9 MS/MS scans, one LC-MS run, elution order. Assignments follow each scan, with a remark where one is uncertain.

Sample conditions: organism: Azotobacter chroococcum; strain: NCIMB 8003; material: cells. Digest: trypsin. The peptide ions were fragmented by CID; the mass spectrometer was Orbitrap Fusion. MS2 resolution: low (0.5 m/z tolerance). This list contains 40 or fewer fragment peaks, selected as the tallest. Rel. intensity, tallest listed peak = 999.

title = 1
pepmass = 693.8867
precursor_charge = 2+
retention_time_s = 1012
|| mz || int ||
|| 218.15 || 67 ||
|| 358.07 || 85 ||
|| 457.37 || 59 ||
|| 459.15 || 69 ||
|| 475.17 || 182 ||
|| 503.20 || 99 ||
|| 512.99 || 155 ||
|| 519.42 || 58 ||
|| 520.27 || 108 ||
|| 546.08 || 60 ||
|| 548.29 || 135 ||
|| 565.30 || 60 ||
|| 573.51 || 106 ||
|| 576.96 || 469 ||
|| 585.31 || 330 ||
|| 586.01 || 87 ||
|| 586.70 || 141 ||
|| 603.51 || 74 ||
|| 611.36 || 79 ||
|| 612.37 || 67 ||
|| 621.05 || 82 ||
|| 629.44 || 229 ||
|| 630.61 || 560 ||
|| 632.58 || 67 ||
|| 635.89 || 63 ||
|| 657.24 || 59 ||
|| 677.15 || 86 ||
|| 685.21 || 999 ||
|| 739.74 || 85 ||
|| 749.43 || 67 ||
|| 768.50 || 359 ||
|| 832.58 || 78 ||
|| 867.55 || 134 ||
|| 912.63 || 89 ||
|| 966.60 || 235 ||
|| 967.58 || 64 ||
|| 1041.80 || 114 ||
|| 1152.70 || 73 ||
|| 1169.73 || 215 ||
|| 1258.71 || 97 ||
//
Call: YAGEVVHRKEAK
Confidence in the match: confident
Chemical formula: C61H99N19O18
Error: +12.5 ppm
Backbone bonds with an ion: 8 of 11
Residues the ladder does not order: Y1-A2, H7-R8, K9-E10
Marked peaks:
y2	218.15
y6	768.50
y7	867.55
y8	966.60
y9^2+	548.29
y10^2+	576.96
b5	520.27
b8	912.63
b10	1169.73
b10^2+	585.31
b11^2+	621.05
y4-18	457.37
y11-18^2+	603.51
b5-17	503.20
precursor-18^2+	685.21
y8 isotope	967.58

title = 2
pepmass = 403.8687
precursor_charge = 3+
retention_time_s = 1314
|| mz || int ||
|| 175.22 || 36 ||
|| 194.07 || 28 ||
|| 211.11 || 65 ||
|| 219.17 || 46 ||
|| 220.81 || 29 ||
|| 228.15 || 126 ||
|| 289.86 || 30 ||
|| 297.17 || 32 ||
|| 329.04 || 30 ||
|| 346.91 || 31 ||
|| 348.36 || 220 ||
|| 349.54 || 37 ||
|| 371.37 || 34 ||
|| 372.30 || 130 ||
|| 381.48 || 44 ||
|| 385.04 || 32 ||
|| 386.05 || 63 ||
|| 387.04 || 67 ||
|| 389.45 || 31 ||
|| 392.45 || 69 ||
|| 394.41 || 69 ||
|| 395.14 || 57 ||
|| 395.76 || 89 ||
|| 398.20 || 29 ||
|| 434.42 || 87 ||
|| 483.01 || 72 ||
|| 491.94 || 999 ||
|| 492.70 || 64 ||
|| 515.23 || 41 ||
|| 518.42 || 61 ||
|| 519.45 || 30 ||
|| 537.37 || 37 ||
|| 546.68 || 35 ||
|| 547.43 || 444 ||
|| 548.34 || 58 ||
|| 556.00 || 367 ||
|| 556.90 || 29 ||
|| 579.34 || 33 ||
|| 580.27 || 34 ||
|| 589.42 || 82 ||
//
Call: VQDGDSADKFK
Confidence in the match: confident
Chemical formula: C51H80N14O20
Error: +14.0 ppm
Backbone bonds with an ion: 5 of 10
Residues the ladder does not order: G4-D5, S6-A7, D8-K11
Marked peaks:
y4	537.37
y6^2+	348.36
y8^2+	434.42
y9^2+	491.94
y10^2+	556.00
b2	228.15
b5	515.23
a4	372.30

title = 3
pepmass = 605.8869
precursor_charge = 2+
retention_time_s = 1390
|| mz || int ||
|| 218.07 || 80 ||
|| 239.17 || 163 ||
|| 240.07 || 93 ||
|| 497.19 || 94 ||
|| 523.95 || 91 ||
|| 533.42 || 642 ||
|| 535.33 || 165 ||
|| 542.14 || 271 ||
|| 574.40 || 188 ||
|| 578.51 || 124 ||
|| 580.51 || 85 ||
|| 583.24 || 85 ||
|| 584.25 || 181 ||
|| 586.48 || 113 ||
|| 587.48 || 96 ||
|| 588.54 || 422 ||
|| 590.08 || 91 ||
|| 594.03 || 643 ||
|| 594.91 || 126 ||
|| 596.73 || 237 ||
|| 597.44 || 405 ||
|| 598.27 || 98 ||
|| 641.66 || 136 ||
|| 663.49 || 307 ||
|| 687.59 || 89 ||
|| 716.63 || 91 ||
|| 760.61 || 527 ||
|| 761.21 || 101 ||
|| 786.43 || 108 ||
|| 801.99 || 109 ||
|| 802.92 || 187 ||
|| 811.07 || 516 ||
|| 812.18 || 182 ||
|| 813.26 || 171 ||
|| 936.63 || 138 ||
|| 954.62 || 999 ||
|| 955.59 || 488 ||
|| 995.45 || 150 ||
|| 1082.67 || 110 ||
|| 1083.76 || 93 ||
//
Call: KQPAVIAEVKK
Confidence in the match: confident
Chemical formula: C55H99N15O15
Error: +12.2 ppm
Backbone bonds with an ion: 6 of 10
Residues the ladder does not order: P3-A4, A7-V9
Marked peaks:
y5	574.40
y6	687.59
y7	786.43
y9	954.62
y10	1082.67
y10^2+	542.14
b9	936.63
b2-18	239.17
precursor-18^2+	596.73
y9 isotope	955.59
y10 isotope	1083.76

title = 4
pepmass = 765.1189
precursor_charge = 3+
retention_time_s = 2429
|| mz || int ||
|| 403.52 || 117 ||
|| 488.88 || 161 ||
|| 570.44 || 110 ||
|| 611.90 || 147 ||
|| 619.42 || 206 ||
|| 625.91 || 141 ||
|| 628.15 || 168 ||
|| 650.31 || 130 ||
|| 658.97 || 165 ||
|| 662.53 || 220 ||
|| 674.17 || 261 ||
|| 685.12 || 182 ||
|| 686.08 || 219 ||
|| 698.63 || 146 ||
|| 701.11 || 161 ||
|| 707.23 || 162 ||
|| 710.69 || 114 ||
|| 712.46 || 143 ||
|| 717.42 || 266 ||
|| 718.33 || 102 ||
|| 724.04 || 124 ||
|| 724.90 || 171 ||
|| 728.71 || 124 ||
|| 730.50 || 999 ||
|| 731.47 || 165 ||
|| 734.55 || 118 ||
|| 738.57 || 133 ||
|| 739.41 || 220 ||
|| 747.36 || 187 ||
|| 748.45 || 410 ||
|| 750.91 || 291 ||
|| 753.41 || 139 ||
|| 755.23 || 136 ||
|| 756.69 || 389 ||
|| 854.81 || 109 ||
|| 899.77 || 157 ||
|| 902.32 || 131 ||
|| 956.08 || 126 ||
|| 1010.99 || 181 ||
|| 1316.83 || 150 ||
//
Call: AALQLAQGGHKTAVVTKVFPTR
Confidence in the match: tentative
Marked peaks:
y5	619.42
y6	747.36
b8	753.41
b21^3+	707.23
y6-17	730.50
y12^2+ or b14^2+	674.17
y6-17 isotope	731.47

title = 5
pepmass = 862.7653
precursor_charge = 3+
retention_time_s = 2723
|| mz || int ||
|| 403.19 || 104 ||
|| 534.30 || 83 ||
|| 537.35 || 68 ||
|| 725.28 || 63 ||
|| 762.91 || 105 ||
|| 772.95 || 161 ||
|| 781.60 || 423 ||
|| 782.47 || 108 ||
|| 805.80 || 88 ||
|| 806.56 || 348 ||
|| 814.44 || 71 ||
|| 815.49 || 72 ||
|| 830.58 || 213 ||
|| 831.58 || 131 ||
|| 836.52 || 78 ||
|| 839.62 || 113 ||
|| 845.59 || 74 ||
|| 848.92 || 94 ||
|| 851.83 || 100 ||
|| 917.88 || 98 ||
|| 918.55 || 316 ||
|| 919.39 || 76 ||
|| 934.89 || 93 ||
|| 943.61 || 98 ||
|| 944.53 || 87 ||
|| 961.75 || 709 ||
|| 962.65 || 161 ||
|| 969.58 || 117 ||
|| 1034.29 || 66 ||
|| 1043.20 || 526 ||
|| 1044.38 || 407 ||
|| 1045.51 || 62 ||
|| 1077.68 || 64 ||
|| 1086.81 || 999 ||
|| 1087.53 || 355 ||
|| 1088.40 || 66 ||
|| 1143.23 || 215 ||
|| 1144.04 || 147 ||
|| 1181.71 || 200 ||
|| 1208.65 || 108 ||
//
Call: VAMISYSTGDSGSGAEVDKVREATR
Confidence in the match: fairly confident
Chemical formula: C106H176N32O41S
Error: +13.5 ppm
Backbone bonds with an ion: 8 of 24
Residues the ladder does not order: V1-A2, T8-D10, S11-E16, V17-R25
Marked peaks:
y9^2+	537.35
y15^2+	781.60
y18^2+	917.88
y19^2+	961.75
y20^2+	1043.20
y21^2+	1086.81
y22^2+	1143.23
y23^2+	1208.65
y21-18^2+	1077.68

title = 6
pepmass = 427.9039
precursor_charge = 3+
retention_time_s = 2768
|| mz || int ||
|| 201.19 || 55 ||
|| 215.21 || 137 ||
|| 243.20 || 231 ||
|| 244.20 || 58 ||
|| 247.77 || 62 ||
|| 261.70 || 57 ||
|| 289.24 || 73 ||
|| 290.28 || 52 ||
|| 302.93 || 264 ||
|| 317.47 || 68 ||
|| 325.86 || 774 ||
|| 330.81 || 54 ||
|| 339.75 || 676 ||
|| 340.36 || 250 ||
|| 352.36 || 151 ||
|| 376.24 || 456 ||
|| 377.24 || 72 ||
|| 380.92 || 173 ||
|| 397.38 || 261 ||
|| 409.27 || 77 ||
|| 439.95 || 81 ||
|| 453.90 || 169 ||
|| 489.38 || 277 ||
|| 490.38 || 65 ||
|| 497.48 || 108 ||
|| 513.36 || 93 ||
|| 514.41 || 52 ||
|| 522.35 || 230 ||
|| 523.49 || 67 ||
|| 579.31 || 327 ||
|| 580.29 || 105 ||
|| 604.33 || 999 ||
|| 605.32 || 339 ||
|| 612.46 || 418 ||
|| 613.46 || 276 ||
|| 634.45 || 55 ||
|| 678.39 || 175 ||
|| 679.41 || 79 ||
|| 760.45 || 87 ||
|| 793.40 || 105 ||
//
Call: GHDVLGVDISAAK
Confidence in the match: leaning
Other contenders: GHEVVGVDISAAK, doubtful
Marked peaks (top candidate):
y3	289.24
y4	376.24
y5	489.38
y6	604.33
y6^2+	302.93
y7^2+	352.36
y8	760.45
y8^2+	380.92
b4	409.27
b5	522.35
b5^2+	261.70
b6	579.31
b7	678.39
b7^2+	339.75
b8	793.40
b8^2+	397.38
b9^2+	453.90
b10^2+	497.48
y2-17	201.19
b7-18^2+	330.81
y4 isotope	377.24
y5 isotope	490.38
b5 isotope	523.49
b6 isotope	580.29
y6 isotope	605.32
b7 isotope	679.41

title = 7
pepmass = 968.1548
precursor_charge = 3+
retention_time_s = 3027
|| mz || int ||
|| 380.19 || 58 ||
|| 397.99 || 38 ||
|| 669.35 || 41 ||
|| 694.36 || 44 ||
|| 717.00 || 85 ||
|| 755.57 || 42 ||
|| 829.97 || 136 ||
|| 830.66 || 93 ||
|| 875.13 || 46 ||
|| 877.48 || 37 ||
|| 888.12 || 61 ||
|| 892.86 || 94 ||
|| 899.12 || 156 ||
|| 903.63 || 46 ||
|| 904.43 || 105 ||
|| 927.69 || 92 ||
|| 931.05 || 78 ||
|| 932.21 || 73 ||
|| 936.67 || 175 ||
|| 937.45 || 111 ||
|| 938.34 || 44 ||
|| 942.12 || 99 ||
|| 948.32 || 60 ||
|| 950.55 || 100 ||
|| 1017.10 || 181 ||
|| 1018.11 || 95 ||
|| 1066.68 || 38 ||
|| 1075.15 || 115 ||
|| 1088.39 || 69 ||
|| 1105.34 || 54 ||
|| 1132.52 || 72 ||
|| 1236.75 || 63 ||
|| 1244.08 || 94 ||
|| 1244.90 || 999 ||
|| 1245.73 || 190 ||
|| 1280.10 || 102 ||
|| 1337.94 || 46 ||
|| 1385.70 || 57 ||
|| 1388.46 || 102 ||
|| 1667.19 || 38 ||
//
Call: SAADAPEIDGNVYVDSEQELKPGDKVR
Confidence in the match: fairly confident
Chemical formula: C123H196N34O47
Error: +14.9 ppm
Backbone bonds with an ion: 5 of 26
Residues the ladder does not order: S1-D4, P6-I8, G10-D15, S16-R27
Marked peaks:
y12	1385.70
y18^2+	1017.10
y19^3+	717.00
y22^2+	1244.08
y22^3+	829.97
y23^2+	1280.10
b8	755.57
b26-18^3+ or b26-17^3+	904.43

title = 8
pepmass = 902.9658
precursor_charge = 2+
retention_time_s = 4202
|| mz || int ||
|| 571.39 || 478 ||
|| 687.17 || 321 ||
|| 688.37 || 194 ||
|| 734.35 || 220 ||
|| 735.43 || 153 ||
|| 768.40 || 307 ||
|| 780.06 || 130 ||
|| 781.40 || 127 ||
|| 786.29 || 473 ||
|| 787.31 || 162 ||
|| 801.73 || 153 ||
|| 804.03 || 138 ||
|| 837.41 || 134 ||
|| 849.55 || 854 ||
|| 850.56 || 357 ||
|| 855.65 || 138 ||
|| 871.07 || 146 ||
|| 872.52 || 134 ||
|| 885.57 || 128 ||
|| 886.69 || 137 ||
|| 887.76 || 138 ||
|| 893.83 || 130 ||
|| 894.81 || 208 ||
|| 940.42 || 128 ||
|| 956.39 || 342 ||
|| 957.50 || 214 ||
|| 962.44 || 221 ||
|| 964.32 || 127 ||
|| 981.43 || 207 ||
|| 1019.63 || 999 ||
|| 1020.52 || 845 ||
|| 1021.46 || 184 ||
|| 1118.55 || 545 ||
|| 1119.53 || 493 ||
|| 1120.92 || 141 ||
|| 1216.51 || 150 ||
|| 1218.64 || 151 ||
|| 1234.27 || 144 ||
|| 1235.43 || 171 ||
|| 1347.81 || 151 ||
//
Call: DAGSQEVVGIDYPDLVK
Confidence in the match: fairly confident
Chemical formula: C79H125N19O29
Error: +15.5 ppm
Backbone bonds with an ion: 7 of 16
Residues the ladder does not order: D1-G3, S4-V7, P13-K17
Marked peaks:
y5	571.39
y6	734.35
y7	849.55
y8	962.44
y9	1019.63
y10	1118.55
y14^2+	781.40
b7	687.17
b8	786.29
b10	956.39
b12-18	1216.51
precursor-18^2+	893.83
b8 isotope	787.31
y7 isotope	850.56
b10 isotope	957.50

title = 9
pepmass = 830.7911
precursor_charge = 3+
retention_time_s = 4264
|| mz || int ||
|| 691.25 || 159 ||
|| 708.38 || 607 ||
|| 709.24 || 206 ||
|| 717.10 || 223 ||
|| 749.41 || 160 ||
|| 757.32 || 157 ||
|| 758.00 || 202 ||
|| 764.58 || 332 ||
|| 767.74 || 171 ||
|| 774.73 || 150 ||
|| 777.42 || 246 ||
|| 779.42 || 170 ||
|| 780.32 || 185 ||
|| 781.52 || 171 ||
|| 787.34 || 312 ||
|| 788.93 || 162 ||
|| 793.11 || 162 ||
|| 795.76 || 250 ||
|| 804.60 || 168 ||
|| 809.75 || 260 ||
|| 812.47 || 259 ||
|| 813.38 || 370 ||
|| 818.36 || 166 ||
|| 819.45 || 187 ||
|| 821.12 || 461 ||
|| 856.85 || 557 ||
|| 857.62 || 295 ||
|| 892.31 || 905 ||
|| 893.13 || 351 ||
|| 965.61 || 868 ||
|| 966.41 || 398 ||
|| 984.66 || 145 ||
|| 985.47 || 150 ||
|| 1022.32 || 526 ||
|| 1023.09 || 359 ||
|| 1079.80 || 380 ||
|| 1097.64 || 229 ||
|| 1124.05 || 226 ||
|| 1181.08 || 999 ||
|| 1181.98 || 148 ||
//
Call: GGNVEATKVGALSKSQLAAFLDSNI
Confidence in the match: confident
Chemical formula: C108H180N30O37
Error: +15.6 ppm
Backbone bonds with an ion: 13 of 24
Residues the ladder does not order: N3-K8, G10-A11, S13-Q16, S23-N24
Marked peaks:
y6	708.38
y7	779.42
y16^2+	818.36
y23^3+	793.11
b8	757.32
b11	984.66
b12	1097.64
b16^2+	764.58
b17^2+	821.12
b18^2+	856.85
b19^2+	892.31
b20^2+	965.61
b21^2+	1022.32
b22^2+	1079.80
b24^3+	787.34
y6 isotope	709.24